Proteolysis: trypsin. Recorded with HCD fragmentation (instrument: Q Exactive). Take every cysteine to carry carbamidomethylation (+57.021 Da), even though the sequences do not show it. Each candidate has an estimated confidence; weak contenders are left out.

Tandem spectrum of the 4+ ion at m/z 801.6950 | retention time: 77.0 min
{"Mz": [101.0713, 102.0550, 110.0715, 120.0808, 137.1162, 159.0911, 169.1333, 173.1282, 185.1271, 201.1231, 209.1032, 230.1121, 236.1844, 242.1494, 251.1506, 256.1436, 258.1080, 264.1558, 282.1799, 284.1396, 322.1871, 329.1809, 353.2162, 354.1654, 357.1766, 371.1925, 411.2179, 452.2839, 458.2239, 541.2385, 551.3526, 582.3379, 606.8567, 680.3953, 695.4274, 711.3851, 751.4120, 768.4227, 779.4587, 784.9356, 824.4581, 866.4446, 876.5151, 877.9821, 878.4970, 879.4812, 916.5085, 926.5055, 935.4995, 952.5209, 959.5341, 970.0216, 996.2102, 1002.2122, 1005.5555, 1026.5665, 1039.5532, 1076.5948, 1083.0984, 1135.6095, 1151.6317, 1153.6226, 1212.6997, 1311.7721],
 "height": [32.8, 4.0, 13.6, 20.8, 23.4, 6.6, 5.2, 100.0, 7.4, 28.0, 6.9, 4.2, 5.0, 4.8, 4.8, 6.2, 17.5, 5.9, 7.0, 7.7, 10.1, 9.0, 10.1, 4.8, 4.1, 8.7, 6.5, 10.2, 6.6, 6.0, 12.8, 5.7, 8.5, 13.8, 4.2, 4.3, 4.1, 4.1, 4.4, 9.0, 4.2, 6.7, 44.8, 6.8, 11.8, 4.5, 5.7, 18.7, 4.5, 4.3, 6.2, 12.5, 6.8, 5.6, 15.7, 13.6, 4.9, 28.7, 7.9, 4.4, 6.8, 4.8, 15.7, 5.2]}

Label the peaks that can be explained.
ion	m/z
y1 +R(+10.01)	185.1271
y2 +P	282.1799
y3 +A	353.2162
y4 +V	452.2839
y5 +V	551.3526
y6 +E	680.3953
y7 +V	779.4587
y8 +P	876.5151
y9 +E	1005.5555
y10 +A	1076.5948
y11 +K(+8.01)	1212.6997
y11(2+)	606.8567
y12 +V	1311.7721
y15(2+) +GAE	784.9356
y16(2+) +W	877.9821
y17(2+) +P	926.5055
y18(2+) +S	970.0216
y19(2+) +L	1026.5665
y20(2+) +I	1083.0984
y21(2+) +H	1151.6317
b2 +SL	201.1231
b3 +Q	329.1809
b4 +E	458.2239
b9	1039.5532
b10-NH3	1135.6095
a2	173.1282
internal AH	209.1032
internal QE-CO	230.1121
internal VK(+8.01)	236.1844
internal LQ	242.1494
internal HI	251.1506
internal PW-CO	256.1436
internal QE	258.1080
internal PW	284.1396
internal LAH	322.1871
internal GAEV	357.1766
internal LQE	371.1925
internal PWGAE	541.2385
imm. Q	101.0713
imm. E	102.0550
imm. H	110.0715
imm. F	120.0808
imm. W	159.0911

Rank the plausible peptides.
SLQELFLAHILSPWGAEVK(+8.01)AEPVEVVAPR(+10.01)
How sure: firm

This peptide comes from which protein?
Poly [ADP-ribose] polymerase 1 (PARP1, P09874), residues 468 to 496.